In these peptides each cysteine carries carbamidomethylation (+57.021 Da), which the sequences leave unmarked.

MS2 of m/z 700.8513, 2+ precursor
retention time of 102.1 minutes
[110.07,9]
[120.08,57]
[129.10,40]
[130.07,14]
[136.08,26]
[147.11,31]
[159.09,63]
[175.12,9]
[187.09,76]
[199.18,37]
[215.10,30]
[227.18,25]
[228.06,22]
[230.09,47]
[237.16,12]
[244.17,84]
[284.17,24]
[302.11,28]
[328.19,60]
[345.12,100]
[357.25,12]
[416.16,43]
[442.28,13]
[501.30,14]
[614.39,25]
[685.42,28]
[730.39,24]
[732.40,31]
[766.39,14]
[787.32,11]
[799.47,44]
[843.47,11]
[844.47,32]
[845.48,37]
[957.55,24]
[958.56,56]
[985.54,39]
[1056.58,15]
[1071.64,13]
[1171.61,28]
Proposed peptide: (+43.01)-WDAWNALGSLPK
Confidence: firm
Chemical formula: C65H93N17O18 | Monoisotopic mass: 1399.6884 Da | Error: -0.3 ppm | Intensity explained: 48% | Protein: Enoyl-CoA delta isomerase 2 (ECI2, O75521) | Organism: Homo sapiens | Neutral mass: 1399.688 Da | Order not fixed by the main ion series: G8-S9
Peak assignments: 129.10 (y1-H2O); 147.11 (y1); 159.09 (imm(W)); 230.09 (b1); 244.17 (y2); 345.12 (b2); 357.25 (y3); 416.16 (b3); 501.30 (y5); 614.39 (y6); 685.42 (y7); 787.32 (b6); 799.47 (y8); 985.54 (y9); 1056.58 (y10); 1171.61 (y11)

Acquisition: The specimen is from Homo sapiens. Conditions of this sample: material: kidney tissue; method: LC-MS/MS, Q Exactive HF. The proteins had been digested by trypsin. Fragment ions were generated by HCD.